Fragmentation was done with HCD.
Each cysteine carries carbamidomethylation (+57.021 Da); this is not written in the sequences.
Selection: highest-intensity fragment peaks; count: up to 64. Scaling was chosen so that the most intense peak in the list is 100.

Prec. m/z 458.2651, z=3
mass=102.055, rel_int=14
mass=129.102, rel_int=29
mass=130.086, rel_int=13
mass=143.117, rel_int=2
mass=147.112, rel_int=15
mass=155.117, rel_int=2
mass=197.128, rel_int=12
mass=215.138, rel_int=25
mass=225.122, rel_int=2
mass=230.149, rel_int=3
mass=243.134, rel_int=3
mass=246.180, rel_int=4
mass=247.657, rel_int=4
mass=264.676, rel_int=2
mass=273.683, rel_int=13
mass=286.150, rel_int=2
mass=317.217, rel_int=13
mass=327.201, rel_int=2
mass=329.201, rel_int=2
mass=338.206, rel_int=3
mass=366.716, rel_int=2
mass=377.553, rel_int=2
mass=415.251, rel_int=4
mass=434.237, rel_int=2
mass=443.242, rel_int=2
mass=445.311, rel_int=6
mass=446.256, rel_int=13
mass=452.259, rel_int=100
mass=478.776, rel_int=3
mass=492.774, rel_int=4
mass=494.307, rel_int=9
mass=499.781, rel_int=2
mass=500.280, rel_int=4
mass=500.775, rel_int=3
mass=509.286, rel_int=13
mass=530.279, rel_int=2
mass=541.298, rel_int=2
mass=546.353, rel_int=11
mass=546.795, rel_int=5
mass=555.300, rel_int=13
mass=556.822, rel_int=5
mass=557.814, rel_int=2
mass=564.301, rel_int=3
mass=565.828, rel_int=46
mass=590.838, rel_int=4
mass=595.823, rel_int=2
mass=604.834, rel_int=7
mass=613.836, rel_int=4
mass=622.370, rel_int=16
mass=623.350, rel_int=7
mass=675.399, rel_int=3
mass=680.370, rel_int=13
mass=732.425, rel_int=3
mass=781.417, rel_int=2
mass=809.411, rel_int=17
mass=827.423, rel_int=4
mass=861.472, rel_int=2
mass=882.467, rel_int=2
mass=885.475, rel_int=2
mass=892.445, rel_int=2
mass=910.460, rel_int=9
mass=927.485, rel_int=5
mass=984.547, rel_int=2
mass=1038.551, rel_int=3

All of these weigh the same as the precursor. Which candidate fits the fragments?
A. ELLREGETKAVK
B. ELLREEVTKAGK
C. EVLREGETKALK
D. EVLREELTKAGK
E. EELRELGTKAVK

The peptide is ELLREGETKAVK (A).

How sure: 99%
Identified fragments: 147.112 y1 +K, 246.180 y2 +V, 317.217 y3 +A, 445.311 y4 +K, 546.353 y5 +T, 273.683 y5++, 675.399 y6 +E, 338.206 y6++, 732.425 y7 +G, 366.716 y7++, 861.472 y8 +E, 509.286 y9++ +R, 565.828 y10++ +L, 377.553 y10+++, 622.370 y11++ +L, 415.251 y11+++, 243.134 b2 +EL, 827.423 b7, 564.301 b10++ +TKA, 613.836 b11++ +V, 129.102 y1-H2O, 130.086 y1-NH3, 264.676 y5-H2O++, 329.201 y6-H2O++, 500.280 y9-H2O++, 500.775 y9-NH3++, 556.822 y10-H2O++, 225.122 b2-H2O, 494.307 b4-H2O, 247.657 b4-H2O++, 623.350 b5-H2O, 680.370 b6-H2O, 809.411 b7-H2O, 910.460 b8-H2O, 1038.551 b9-H2O, 555.300 b10-H2O++, 604.834 b11-H2O++, 102.055 a1, 215.138 a2, 452.259 parent-H2O+++, 230.149 internal TK, 286.150 internal RE